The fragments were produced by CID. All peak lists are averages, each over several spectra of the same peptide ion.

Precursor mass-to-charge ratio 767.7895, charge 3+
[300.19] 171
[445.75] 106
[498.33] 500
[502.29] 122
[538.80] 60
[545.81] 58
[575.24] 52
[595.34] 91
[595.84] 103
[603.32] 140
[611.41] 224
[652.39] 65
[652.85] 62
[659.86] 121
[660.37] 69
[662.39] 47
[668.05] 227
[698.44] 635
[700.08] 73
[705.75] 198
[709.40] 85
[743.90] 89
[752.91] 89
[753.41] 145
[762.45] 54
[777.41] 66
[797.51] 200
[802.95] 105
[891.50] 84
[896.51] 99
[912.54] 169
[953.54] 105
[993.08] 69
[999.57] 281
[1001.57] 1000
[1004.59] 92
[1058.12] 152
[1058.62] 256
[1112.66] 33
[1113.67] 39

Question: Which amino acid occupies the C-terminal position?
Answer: R = arginine.

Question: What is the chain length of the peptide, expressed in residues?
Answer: 21 residues in total.

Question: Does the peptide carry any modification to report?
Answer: None to report.

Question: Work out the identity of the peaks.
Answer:
498.33 → y4
611.41 → y5 +L
698.44 → y6 +S
797.51 → y7 +V
912.54 → y8 +D
999.57 → y9 +S
896.51 → y16++
1001.57 → y18++ +PL
668.05 → y18+++
1058.12 → y19++ +L
705.75 → y19+++
300.19 → b3 +SVL
538.80 → b10++
595.34 → b11++ +L
752.91 → b14++ +LSD
743.90 → b14-H2O++
595.84 → b11++ isotope
753.41 → b14++ isotope
1058.62 → y19++ isotope

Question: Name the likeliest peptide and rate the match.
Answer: SVLPLSTHIQLLSDVSLPILR, 0.99